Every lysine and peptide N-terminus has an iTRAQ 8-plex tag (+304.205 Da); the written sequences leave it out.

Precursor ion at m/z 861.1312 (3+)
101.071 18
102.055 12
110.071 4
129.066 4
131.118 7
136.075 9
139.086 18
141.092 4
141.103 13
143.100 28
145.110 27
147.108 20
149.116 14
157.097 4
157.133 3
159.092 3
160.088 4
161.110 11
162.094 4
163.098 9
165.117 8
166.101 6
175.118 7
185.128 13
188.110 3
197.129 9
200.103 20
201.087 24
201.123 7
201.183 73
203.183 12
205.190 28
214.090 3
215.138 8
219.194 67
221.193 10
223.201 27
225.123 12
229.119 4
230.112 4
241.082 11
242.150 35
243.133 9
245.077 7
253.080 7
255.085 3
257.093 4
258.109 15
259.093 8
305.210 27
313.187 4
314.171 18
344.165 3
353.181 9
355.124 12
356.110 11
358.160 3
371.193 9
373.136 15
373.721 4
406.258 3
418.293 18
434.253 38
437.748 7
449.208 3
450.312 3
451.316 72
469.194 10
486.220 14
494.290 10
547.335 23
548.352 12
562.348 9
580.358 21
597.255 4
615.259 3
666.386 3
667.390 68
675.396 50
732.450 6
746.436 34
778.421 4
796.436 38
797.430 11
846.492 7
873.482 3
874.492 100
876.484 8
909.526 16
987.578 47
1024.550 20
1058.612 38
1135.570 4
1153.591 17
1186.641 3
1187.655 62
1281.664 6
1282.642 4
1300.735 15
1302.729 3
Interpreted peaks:
y1: 451.316
y2: 580.358
y3: 667.390
y4: 796.436
y5: 909.526
y6: 1024.550
y7: 1153.591
y8: 1281.664
b1: 434.253
b2: 547.335
b3: 675.396
b4: 746.436
b5: 874.492
b6: 987.578
b7: 1058.612
b8: 1187.655
b9: 1300.735
y2-H2O: 562.348
y4-H2O: 778.421
y7-H2O: 1135.570
a1: 406.258
a5: 846.492
int. LA-CO: 157.133
int. LA: 185.128
int. QA: 200.103
int. AE: 201.087
int. DL-CO: 201.123
int. EL-CO: 215.138
int. EL-H2O: 225.123
int. DL: 229.119
int. QE-CO: 230.112
int. LQ: 242.150
int. EL: 243.133
int. ED: 245.077
int. QE: 258.109
int. LQA: 313.187
int. LAE: 314.171
int. ELQ-H2O: 353.181
int. QED-H2O: 355.124
int. EDL: 358.160
int. ELQ: 371.193
int. QED: 373.136
int. LQED: 486.220
imm Q: 101.071
imm E: 102.055
tag ion: 305.210
Potential peptides:
- ELQAQLAELQEDLESEK: very strong, 99%
Monoisotopic mass: 2580.3744 Da | Explained intensity: 62% | Bonds covered: 16 of 16 | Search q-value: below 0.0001 | Neutral mass: 2580.372 Da | Order not shown by the fragments: none

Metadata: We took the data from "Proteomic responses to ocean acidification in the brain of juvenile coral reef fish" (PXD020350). This sample is of Acanthochromis polyacanthus origin. Experimental condition: material: whole brain; time: juvenile, 5 weeks old; extract: protein, tryptic peptides, SCX fractionated; mixed channels: control and elevated CO2 (short-term, long-term, inter-generational) for sensitive and tolerant parental phenotypes. Proteins were digested with trypsin. Tandem mass spectra were obtained on Q Exactive HF.